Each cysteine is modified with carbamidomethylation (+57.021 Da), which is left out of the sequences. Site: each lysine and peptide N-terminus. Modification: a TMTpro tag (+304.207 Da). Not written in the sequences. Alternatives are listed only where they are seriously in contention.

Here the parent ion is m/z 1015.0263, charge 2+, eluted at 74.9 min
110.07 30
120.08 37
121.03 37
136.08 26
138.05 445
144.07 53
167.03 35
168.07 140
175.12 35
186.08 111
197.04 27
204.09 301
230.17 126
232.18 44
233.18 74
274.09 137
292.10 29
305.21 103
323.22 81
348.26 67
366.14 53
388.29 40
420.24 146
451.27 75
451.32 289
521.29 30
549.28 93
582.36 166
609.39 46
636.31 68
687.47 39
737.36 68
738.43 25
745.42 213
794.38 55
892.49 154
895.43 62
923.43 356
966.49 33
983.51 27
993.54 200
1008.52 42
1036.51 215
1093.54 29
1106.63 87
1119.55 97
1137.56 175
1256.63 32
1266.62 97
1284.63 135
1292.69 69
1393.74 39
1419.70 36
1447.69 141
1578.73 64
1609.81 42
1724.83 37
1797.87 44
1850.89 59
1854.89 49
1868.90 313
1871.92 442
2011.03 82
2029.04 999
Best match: DESTGEITFYMK
Reliability: 0.99
Chemical formula: C78[13C]14H143N15[15N]4O29S
Monoisotopic mass: 2028.0371 Da
Precursor error: +0.5 ppm
Explained intensity: 58%
Observed mass: 2028.038 Da
Peak labels:
451.32  y1
582.36  y2
745.42  y3
892.49  y4
993.54  y5
1106.63  y6
1292.69  y8
1393.74  y9
1609.81  y11
420.24  b1
549.28  b2
636.31  b3
737.36  b4
794.38  b5
923.43  b6
1036.51  b7
1137.56  b8
1284.63  b9
1447.69  b10
1578.73  b11
1119.55  b8-H2O
1266.62  b9-H2O
521.29  a2
895.43  a6
1008.52  a7
1256.63  a9
1419.70  a10
2029.04  parent
120.08  imm. F
136.08  imm. Y
305.21  cleaved tag

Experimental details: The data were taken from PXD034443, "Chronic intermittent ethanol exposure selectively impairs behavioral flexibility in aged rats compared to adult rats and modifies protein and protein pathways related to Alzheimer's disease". The sample analysed here came from Rattus norvegicus. Sample conditions: material: hippocampus; time: aged (70 weeks old at start); tmt mix: ethanol gavage and water gavage rats; fraction: 22. Peptides were generated by digestion with trypsin. The spectra were recorded on Q Exactive HF.